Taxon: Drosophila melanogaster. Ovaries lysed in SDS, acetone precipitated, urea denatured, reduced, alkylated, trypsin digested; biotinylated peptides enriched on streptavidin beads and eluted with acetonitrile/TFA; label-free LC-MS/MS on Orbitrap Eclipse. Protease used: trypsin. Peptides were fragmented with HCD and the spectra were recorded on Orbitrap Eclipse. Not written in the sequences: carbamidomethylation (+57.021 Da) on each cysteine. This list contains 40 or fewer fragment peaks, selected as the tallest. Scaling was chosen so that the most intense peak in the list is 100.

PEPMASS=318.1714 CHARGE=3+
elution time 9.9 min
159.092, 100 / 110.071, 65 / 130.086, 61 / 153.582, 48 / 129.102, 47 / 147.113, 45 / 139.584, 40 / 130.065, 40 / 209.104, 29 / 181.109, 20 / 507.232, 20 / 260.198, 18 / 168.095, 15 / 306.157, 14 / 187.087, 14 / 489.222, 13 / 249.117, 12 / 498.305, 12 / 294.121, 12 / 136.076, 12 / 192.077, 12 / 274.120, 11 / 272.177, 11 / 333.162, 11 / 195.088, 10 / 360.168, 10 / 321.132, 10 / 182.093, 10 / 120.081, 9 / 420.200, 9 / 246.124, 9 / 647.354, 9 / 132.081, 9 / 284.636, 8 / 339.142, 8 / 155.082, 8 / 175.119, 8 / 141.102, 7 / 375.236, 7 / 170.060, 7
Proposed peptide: PAHGGSWIK
Confidence: 99%
Calculated monoisotopic mass: 951.4926 Da; Precursor error: -0.3 ppm; Share of listed intensity explained: 68%; Cleavages seen: 6 of 8; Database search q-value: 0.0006; Protein: Calcium-transporting ATPase sarcoplasmic/endoplasmic reticulum type (SERCA, P22700); Position in protein: 282-290; Precursor neutral mass: 951.492 Da; Peptide ends: one end was not made by the enzyme; Order not fixed by the main ion series: P1-H3
Fragment assignments: 159.092 immonium W | 110.071 immonium H | 130.086 y1-NH3 | 153.582 b3(2+) | 129.102 y1-H2O | 147.113 y1 | 209.104 internal AH | 181.109 internal AH-CO | 507.232 b6 | 260.198 y2 | 306.157 b3 | 489.222 b6-H2O | 274.120 internal SW | 195.088 internal HG | 182.093 b4(2+) | 420.200 b5 | 246.124 internal SW-CO | 647.354 y6 | 339.142 internal HGGS | 141.102 a2